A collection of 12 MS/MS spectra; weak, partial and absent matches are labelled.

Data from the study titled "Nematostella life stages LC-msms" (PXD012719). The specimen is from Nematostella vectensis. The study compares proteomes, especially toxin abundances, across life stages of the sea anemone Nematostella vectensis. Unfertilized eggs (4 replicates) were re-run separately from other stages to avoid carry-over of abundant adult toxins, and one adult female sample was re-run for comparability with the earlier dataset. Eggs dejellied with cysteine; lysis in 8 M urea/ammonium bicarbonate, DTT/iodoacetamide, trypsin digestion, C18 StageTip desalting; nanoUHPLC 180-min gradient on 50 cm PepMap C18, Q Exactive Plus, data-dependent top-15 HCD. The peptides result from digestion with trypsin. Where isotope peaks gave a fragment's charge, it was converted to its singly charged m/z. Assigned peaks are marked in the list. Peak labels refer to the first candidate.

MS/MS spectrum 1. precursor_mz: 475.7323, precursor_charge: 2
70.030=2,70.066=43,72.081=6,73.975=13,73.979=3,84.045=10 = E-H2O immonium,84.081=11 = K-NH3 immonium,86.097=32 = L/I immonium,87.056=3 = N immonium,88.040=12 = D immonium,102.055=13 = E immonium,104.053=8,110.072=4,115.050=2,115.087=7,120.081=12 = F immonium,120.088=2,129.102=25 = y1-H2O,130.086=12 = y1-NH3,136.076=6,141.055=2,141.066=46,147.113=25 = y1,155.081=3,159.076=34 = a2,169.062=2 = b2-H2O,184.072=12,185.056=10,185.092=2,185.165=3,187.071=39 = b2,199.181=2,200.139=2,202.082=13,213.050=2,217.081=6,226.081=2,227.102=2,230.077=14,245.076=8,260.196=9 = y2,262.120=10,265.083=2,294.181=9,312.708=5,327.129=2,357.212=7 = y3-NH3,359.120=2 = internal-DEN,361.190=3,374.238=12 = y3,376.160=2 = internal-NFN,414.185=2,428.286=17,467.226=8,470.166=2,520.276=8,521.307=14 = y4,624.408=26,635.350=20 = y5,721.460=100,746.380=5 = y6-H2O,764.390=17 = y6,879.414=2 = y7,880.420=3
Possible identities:
1. ADENFNLK [high, 99%]
Chemical formula: C41H63N11O15
Monoisotopic mass: 949.4505 Da

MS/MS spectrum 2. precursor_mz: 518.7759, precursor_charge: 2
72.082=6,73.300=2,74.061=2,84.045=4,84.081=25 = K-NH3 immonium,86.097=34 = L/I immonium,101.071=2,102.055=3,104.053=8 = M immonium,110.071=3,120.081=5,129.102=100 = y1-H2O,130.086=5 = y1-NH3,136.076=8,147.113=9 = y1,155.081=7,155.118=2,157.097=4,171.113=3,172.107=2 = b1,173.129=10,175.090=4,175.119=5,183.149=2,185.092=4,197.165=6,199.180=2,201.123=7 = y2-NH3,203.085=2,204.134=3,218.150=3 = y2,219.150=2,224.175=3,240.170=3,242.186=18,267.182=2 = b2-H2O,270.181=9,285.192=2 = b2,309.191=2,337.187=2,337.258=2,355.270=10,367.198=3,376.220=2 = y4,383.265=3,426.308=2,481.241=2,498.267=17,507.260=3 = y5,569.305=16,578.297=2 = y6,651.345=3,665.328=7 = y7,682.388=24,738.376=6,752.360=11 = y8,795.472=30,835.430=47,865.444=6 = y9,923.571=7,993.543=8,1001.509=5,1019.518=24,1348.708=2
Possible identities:
1. (carb)-KLSSAMSAAK [medium, 75%]

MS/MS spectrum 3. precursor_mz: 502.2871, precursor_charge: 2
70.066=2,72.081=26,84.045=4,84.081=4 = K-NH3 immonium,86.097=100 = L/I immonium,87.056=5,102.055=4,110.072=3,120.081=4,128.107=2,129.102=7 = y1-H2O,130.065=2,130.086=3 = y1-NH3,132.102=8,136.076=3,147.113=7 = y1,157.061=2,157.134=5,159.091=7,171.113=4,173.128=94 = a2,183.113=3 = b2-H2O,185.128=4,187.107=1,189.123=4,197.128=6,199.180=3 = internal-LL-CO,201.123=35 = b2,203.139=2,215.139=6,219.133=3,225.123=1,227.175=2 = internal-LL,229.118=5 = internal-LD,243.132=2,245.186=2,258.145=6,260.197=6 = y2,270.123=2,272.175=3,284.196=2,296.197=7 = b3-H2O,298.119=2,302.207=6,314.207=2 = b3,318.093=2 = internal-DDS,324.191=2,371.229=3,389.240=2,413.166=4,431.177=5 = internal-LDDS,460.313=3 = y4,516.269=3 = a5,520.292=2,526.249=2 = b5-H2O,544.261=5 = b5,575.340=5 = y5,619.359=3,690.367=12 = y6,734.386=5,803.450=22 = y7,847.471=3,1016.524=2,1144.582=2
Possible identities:
1. SLLDDSLIK [high, 99%]
Chemical formula: C44H78N10O16
Monoisotopic mass: 1002.5597 Da

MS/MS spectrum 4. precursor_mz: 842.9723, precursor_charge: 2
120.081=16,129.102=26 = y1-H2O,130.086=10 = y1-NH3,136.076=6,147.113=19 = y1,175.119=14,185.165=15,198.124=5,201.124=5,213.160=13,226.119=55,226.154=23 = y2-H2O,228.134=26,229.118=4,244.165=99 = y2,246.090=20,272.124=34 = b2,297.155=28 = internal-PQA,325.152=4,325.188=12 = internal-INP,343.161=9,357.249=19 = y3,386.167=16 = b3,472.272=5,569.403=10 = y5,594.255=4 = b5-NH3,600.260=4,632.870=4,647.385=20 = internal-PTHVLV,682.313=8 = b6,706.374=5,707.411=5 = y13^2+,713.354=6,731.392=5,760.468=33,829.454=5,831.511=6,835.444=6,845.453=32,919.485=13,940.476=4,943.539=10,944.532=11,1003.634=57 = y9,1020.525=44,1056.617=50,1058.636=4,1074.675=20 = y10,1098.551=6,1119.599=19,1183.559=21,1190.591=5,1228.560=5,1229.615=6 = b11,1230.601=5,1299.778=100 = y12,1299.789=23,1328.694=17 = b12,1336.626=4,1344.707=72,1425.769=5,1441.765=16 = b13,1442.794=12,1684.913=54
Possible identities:
1. (carb)-DINPQAPTHVLVIPK [low, 55%]

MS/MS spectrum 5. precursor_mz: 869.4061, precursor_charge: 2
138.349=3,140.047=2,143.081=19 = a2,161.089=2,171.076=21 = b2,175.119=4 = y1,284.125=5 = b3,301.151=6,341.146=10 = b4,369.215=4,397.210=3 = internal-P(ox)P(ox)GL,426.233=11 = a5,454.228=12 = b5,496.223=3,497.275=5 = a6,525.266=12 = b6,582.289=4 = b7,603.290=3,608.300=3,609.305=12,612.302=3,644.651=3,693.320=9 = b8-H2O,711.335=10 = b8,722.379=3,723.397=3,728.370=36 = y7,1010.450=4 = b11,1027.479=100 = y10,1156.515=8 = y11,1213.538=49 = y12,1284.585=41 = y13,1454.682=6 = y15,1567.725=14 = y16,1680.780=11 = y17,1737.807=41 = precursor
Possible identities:
1. GP(ox)P(ox)GLAGEP(ox)GEP(ox)GTQGPR [medium, 70%]

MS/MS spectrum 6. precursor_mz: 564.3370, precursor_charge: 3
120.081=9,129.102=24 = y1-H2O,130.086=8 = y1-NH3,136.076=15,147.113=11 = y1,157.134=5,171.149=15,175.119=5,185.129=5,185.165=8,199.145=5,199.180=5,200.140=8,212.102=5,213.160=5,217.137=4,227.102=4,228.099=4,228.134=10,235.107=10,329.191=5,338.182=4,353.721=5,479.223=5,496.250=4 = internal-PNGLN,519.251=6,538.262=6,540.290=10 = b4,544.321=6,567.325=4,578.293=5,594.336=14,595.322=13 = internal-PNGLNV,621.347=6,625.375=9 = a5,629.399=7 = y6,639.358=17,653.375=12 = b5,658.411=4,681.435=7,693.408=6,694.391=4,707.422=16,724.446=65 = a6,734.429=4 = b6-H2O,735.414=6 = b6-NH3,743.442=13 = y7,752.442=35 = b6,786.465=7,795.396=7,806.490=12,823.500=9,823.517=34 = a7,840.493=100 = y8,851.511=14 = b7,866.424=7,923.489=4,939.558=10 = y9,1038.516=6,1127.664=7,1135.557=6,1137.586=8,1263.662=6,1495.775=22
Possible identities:
1. (carb)-RKPDLVVPNGLNVVK [medium, 75%]
2. RK(carb)PDLVVPNGLNVVK [very low, 5%]
These differ only in where the modification sits.

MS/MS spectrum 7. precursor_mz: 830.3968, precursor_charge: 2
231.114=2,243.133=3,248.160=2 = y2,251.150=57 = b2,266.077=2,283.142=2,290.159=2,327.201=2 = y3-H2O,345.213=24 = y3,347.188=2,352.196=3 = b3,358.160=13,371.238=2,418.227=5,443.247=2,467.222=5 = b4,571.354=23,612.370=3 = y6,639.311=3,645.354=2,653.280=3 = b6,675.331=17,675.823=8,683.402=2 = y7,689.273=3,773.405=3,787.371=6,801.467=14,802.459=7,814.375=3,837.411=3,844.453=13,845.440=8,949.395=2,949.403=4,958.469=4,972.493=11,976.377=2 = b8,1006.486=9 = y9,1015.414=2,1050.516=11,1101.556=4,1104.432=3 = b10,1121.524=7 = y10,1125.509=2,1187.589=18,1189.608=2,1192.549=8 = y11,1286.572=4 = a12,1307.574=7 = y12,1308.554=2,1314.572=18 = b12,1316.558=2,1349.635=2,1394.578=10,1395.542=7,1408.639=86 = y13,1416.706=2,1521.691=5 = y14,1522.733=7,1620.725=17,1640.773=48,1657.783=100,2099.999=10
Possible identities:
1. HLTDADYC(cam)AGPLPTK isolated at M+1 [high, 99%]
Chemical formula: C72H111N19O24S
Monoisotopic mass: 1657.7770 Da

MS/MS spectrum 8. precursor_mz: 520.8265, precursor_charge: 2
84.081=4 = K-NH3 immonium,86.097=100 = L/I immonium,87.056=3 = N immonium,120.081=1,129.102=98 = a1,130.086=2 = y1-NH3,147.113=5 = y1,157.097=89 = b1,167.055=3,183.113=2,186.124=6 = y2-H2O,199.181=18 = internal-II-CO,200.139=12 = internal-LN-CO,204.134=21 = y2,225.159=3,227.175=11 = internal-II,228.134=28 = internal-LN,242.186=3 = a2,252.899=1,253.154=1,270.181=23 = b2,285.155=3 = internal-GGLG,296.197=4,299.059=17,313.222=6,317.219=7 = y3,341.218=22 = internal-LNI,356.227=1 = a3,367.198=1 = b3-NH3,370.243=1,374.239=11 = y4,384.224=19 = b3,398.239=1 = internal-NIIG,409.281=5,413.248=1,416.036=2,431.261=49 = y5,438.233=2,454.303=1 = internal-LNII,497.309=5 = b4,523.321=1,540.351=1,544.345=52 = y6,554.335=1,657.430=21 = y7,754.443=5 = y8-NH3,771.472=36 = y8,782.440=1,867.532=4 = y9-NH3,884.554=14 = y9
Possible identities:
1. (carb)-LLNIIGGLGK [fairly high, 85%]
Chemical formula: C47H85N13O13
Monoisotopic mass: 1039.6390 Da

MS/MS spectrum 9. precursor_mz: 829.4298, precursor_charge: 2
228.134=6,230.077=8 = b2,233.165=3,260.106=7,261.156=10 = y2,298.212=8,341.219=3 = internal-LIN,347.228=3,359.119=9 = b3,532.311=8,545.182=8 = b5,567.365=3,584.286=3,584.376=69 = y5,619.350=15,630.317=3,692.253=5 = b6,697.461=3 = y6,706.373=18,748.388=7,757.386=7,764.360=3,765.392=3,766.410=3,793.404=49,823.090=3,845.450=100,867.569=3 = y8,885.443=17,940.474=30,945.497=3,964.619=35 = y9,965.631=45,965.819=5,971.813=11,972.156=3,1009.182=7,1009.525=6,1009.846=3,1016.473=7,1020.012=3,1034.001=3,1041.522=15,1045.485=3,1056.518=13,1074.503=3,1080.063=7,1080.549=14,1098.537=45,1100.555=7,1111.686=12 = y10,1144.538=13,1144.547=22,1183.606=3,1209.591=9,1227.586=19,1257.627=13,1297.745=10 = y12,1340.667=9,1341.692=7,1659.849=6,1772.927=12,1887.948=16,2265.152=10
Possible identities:
1. NDEGEFPGLIPLINK isolated at M+2 [fairly high, 90%]
Chemical formula: C75H118N18O24
Monoisotopic mass: 1654.8566 Da

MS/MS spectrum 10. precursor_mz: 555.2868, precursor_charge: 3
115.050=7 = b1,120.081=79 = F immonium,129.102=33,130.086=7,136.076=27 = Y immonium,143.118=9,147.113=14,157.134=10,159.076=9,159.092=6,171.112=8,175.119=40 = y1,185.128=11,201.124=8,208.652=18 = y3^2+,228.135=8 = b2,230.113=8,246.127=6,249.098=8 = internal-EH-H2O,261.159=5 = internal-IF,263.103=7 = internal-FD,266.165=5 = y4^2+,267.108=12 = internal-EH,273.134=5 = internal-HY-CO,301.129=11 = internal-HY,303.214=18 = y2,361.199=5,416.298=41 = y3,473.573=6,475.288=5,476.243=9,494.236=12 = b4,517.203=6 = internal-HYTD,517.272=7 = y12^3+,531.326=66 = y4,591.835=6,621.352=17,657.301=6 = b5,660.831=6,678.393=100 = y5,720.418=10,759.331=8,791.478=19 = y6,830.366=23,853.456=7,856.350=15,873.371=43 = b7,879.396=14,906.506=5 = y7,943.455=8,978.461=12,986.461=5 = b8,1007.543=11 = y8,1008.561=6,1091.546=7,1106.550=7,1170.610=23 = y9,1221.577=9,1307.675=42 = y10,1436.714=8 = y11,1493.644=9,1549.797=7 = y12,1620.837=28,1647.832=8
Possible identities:
1. (carb)-ALEHYTDIFDIKR [fairly high, 90%]
Chemical formula: C75H114N20O23
Monoisotopic mass: 1662.8366 Da

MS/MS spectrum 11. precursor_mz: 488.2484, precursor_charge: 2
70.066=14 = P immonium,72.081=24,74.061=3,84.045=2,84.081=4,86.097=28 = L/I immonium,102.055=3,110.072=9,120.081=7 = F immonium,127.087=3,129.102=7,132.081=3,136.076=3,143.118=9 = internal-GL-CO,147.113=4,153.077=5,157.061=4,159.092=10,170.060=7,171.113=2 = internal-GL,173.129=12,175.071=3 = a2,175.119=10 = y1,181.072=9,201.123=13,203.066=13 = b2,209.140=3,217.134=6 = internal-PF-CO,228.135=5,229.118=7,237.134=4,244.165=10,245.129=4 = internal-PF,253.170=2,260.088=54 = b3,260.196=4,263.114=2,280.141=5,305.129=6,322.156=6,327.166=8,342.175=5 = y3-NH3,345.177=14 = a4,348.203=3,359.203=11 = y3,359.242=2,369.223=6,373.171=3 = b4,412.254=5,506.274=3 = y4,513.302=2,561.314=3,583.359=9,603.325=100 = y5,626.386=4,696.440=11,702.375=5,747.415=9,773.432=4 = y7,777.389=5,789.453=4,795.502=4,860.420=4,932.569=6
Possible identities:
1. SDGLPFPSR [high, 99%]
Chemical formula: C43H66N12O14
Monoisotopic mass: 974.4821 Da

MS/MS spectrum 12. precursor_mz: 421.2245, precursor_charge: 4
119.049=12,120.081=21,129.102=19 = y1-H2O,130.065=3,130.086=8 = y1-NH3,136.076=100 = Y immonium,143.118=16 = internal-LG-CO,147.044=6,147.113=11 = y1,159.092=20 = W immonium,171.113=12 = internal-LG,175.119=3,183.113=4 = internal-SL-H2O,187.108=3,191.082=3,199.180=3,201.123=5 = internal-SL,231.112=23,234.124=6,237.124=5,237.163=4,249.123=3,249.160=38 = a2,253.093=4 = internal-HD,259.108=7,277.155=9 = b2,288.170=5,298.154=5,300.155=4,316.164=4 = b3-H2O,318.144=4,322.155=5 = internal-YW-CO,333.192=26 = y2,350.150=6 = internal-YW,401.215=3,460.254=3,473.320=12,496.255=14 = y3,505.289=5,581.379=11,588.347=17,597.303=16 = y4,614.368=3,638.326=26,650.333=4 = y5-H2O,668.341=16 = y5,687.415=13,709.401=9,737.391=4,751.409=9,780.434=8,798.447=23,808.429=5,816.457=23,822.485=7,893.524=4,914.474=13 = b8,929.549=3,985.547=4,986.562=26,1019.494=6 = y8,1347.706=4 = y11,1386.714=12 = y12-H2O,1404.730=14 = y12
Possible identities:
1. YLGSLKHDVATYWK isolated at M+1 [high, 99%]
Chemical formula: C80H117N19O21
Monoisotopic mass: 1679.8671 Da